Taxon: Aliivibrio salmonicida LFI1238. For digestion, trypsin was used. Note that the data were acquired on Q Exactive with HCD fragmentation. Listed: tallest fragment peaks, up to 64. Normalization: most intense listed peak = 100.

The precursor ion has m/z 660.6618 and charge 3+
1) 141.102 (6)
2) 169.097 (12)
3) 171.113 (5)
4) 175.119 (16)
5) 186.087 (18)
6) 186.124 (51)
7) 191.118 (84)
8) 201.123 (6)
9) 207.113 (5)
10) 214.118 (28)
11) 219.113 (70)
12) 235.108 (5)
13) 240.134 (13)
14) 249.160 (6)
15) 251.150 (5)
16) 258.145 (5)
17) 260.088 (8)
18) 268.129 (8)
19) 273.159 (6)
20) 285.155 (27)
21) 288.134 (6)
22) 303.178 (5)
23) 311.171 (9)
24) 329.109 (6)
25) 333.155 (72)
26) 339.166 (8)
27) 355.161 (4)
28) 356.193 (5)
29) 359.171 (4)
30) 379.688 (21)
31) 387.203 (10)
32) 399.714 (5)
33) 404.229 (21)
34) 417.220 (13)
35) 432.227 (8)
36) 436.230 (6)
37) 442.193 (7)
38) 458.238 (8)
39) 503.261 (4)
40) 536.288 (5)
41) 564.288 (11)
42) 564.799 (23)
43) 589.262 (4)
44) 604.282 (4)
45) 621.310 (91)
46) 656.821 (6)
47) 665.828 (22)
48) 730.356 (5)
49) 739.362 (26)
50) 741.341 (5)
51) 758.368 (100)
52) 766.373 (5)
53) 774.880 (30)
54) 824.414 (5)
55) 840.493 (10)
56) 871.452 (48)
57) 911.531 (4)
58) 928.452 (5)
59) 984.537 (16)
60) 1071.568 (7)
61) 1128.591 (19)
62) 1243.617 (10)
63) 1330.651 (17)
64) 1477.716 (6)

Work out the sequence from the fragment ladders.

Precursor at m/z 660.6618 and 3+, hence neutral mass 1978.964 Da.

Start at 19.018 (water plus a proton) and follow the y series from the C-terminus:
y1 175.119: +156.101 = R
y2 303.178: +128.059 = Q
y3 417.220: +114.042 = N
y4 564.288: +147.068 = F
y5 621.310: +57.022 = G
y6 758.368: +137.058 = H
y7 871.452: +113.084 = L/I
y8 984.537: +113.085 = L/I
y9 1071.568: +87.031 = S
y10 1128.591: +57.023 = G
y11 1243.617: +115.026 = D
y12 1330.651: +87.034 = S
y13 1477.716: +147.065 = F
Gap from the last y ion to MH+: 502.25 = a stretch of undetermined residues

Here is the b series, read from the N-terminus and starting from a proton (1.007):
b2 219.113: +218.106 = a mass that would fit A + F
b3 333.155: +114.042 = N
b4 432.227: +99.072 = V
b5 503.261: +71.034 = A

Reading, N- to C-terminus: [218.106]NVAFSDGSLLHGFNQR (unresolved stretches are given as masses). Any L could be I.

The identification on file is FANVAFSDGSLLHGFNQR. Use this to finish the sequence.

- FA: calculated 218.106, observed 218.106
Total: 1978.965 Da calculated, 1978.964 Da from the precursor.

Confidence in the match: secure
Fragment annotation: [(171.113, "int. VA"), (175.119, "y1"), (186.087, "int. AN"), (186.124, "int. NV-CO"), (191.118, "a2"), (201.123, "int. SL"), (207.113, "int. FS-CO"), (214.118, "int. NV"), (219.113, "b2"), (235.108, "int. FS"), (240.134, "int. GSL-H2O"), (251.150, "int. LH"), (258.145, "int. GSL"), (260.088, "int. SDG"), (285.155, "int. ANV"), (303.178, "y2"), (333.155, "b3"), (356.193, "int. ANVA"), (379.688, "y6^2+"), (404.229, "a4"), (417.220, "y3"), (432.227, "b4"), (436.230, "y7^2+"), (503.261, "b5"), (536.288, "y9^2+"), (564.288, "y4"), (564.799, "y10^2+"), (604.282, "y5-NH3"), (621.310, "y5"), (656.821, "y12-H2O^2+"), (665.828, "y12^2+"), (730.356, "y13-H2O^2+"), (739.362, "y13^2+"), (741.341, "y6-NH3"), (758.368, "y6"), (766.373, "y14-NH3^2+"), (774.880, "y14^2+"), (824.414, "y15^2+"), (871.452, "y7"), (984.537, "y8"), (1071.568, "y9"), (1128.591, "y10"), (1243.617, "y11"), (1330.651, "y12"), (1477.716, "y13")]